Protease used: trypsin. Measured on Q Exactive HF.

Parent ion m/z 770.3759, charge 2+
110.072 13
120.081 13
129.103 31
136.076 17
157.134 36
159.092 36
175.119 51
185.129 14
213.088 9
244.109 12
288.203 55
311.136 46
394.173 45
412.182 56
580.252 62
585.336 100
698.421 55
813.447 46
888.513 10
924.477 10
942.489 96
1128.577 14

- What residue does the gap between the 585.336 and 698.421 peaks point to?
  The observed gap, 113.085, agrees with the residue mass of leucine or isoleucine (L/I), 113.084.

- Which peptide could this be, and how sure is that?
  1. [-17.0265]-QAQTWEDLPAEIR (confidence 99%)

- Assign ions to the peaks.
  159.092	immonium W
175.119	y1
288.203	y2
311.136	b3
394.173	b4-H2O
412.182	b4
580.252	b5-H2O
585.336	y5
698.421	y6
813.447	y7
924.477	y8-H2O
942.489	y8
1128.577	y9